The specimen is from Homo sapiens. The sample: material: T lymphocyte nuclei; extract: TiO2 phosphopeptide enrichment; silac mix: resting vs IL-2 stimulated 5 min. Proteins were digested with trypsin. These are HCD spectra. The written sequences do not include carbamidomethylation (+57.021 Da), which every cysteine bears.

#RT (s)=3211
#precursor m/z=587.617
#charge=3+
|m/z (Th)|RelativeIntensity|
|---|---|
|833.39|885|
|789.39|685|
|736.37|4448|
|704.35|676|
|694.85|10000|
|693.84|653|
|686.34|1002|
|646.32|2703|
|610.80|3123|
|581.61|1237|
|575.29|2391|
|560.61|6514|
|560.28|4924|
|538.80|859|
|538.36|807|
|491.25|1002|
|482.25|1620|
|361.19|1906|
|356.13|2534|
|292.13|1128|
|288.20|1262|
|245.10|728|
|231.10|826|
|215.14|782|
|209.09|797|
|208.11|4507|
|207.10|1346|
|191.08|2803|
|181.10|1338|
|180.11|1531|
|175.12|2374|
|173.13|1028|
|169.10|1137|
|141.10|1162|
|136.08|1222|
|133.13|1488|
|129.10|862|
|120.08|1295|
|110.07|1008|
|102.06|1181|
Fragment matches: y1 = 175.12; y5^2+ = 361.19; y7^2+ = 482.25; y9^2+ = 575.29; y10^2+ = 610.80; y11^2+ = 646.32; y12^2+ = 694.85; y5-NH3 = 704.35; y6-NH3 = 833.39; y12-NH3^2+ = 686.34; b2-H2O = 208.11; b2-NH3 = 209.09; b3-NH3 = 356.13; parent-H2O^3+ = 581.61; PA-CO internal = 141.10; PA internal = 169.10; PM[Oxidation] internal = 245.10; imm E = 102.06; imm F = 120.08
Top candidate: QPM[Oxidation]PAAGELEERFNR (99%)
Formula: C74H117N23O25S
Explained intensity: 53%
Bonds covered: 7 of 14
Source protein: Formin-like protein 1 (FMNL1, O95466)
Protein positions: 27-41
Organism: Homo sapiens
Order taken from the database: Q1-M3, G7-E8, L9-E10, E11-N14